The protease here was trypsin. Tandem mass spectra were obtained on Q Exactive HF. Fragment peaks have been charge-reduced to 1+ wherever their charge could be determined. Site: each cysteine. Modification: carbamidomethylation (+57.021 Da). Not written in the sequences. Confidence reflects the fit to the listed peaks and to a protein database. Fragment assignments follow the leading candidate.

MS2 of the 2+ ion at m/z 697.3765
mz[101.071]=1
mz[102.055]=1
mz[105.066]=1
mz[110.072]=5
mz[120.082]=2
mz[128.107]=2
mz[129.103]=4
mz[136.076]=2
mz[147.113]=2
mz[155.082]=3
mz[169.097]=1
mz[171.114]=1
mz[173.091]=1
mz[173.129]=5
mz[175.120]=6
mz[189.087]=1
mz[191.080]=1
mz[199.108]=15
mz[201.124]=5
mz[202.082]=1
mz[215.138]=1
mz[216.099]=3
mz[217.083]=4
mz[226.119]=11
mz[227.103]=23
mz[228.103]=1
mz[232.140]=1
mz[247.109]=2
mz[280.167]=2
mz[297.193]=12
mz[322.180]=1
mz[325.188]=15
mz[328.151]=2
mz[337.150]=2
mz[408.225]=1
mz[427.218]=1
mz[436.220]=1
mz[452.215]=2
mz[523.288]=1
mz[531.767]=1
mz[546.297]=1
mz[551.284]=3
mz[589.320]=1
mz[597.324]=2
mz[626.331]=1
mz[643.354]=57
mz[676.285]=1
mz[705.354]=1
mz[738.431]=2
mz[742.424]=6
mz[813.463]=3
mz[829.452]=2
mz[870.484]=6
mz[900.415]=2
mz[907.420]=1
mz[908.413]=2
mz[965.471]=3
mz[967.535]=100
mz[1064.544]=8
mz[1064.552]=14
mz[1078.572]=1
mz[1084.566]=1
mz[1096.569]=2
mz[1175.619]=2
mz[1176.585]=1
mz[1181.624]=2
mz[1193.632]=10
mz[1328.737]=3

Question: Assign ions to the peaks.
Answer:
175.120	y1
232.140	y2
546.297	y6
643.354	y7
322.180	y7²⁺
742.424	y8
813.463	y9
870.484	y10
967.535	y11
1096.569	y12
1193.632	y13
597.324	y13²⁺
201.124	b2
427.218	b4
626.331	y7-NH3
1078.572	y12-H2O
1175.619	y13-H2O
280.167	b3-H2O
173.129	a2
155.082	int. PG
171.114	int. AV
199.108	int. TP
202.082	int. GSG
226.119	int. PGA
227.103	int. PE
325.188	int. PGAV
328.151	int. TPE
452.215	int. PEPGA
551.284	int. PEPGAV
102.055	E immonium

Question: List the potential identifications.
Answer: VTPEPGAVPGSGLGR
Match probability: 0.99

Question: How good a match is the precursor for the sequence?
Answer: That is an error of +1.7 ppm, since the calculated m/z is 697.3753.

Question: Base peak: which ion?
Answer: The peak at m/z 967.535 is assigned to y11, which represents the last 11 residues (PGAVPGSGLGR), charge 1+.

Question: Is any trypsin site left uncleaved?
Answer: No site was missed.